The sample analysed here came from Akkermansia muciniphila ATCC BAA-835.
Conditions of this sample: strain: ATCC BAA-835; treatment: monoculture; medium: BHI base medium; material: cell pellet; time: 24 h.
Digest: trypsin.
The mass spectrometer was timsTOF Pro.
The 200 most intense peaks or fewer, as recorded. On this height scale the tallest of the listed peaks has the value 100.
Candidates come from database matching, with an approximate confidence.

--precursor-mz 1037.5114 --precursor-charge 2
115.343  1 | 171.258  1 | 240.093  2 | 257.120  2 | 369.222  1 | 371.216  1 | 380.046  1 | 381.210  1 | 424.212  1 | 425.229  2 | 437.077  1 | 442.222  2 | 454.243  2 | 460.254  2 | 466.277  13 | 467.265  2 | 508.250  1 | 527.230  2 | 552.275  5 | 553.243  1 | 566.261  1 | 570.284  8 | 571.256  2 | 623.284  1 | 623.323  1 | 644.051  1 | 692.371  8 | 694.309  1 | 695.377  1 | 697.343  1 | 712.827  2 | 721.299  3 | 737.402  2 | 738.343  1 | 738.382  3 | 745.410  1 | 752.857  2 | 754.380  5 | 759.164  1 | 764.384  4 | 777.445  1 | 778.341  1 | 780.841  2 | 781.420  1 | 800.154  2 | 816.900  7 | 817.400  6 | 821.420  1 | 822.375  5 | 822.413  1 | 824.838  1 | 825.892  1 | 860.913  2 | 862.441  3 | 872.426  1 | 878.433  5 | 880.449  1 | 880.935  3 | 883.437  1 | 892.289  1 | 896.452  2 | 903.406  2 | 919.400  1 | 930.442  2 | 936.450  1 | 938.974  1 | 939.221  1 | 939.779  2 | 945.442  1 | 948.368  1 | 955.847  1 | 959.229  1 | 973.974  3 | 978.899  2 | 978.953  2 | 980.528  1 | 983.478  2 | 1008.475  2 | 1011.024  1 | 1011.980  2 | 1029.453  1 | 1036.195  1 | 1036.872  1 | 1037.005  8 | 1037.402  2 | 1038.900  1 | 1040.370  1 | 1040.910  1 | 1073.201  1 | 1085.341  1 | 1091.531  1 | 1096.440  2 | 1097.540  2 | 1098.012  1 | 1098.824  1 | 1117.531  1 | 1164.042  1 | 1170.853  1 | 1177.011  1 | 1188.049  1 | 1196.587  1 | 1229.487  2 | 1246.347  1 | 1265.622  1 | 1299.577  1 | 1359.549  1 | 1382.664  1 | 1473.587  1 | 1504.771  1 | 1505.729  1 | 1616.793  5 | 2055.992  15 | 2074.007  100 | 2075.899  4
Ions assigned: y3 (369.222), b4-H2O (424.212), b4 (442.222), y4 (466.277), b5-H2O (552.275), b5 (570.284), y6 (692.371), b7 (738.382), y15 2+ (752.857), y16 2+ (816.900), y16 2+ isotope (817.400), y7 (821.420), y17-NH3 2+ (872.426), y8 (878.433), y17 2+ (880.935), b9 (896.452), b10 (983.478), y10 (1091.531), b11 (1097.540), b12 (1196.587), y12 (1265.622), b14 (1382.664), precursor (2074.007)
Top candidate: EAIQQPAASSNVGEPEPPPR [0.99]
Mods: none | Elemental formula: C88H140N26O32 | Precursor mass error: -2.1 ppm | From protein: non-specific serine/threonine protein kinase (Amuc_0080, B2ULD6) | Protein positions: 451-470 | Protein's organism: Akkermansia muciniphila